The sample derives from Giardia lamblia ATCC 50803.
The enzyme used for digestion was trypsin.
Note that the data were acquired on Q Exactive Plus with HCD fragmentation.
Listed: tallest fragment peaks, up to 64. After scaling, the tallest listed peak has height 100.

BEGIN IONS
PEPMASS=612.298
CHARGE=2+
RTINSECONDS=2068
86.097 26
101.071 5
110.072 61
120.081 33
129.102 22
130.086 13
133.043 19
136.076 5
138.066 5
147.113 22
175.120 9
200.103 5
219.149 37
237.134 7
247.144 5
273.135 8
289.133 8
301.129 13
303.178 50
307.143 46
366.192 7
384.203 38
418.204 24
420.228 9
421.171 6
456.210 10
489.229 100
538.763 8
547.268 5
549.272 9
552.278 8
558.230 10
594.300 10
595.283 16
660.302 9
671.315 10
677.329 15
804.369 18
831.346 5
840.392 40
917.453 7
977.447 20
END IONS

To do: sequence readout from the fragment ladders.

The precursor appears at m/z 612.298 with charge 2+; its neutral mass is 1222.581 Da.

y series, read from the C-terminus, starting from water plus a proton (19.018):
y1 147.113: +128.095 = K
y2 307.143: +160.030 = C(+57.02)
y3 420.228: +113.085 = L/I
y4 549.272: +129.044 = E
y5 677.329: +128.057 = Q
y6 840.392: +163.063 = Y
y7 977.447: +137.055 = H
Last y ion to whole peptide (MH+): 246.14 = possibly F + V

b ladder as read from the N-terminus, with a proton (1.007) as the base:
b2 247.144: +246.137 = possibly F + V
b3 384.203: +137.059 = H
b4 547.268: +163.065 = Y
b6 804.369: +257.101 = possibly A + W, or C(+57.02) + P, or E + Q
b7 917.453: +113.084 = L/I
What remains between the final b ion and the whole peptide (MH+, less water)? 288.13 = possibly C(+57.02) + K

Combined: <246.137>HYQELC[+57.0215]K. These steps give only the mass of each gap. I and L are not distinguished.

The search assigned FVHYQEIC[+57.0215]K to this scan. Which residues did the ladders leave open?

The gap of 246.137 is FV, calculated 246.137.
The peptide's calculated mass is 1222.580 Da.

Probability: 99%
Peaks accounted for: y1 = 147.113 | y2 = 307.143 | y3 = 420.228 | y4 = 549.272 | y5 = 677.329 | y6 = 840.392 | y7 = 977.447 | y7++ = 489.229 | y8++ = 538.763 | b2 = 247.144 | b3 = 384.203 | b4 = 547.268 | b6 = 804.369 | b7 = 917.453 | y1-H2O = 129.102 | y1-NH3 = 130.086 | y2-H2O = 289.133 | y5-NH3 = 660.302 | b3-H2O = 366.192 | a2 = 219.149 | int VH = 237.134 | int HY-CO = 273.135 | int HY = 301.129 | int YQE = 421.171 | int HYQE = 558.230 | immonium L/I = 86.097 | immonium Q = 101.071 | immonium H = 110.072 | immonium F = 120.081 | immonium C(cam) = 133.043 | immonium Y = 136.076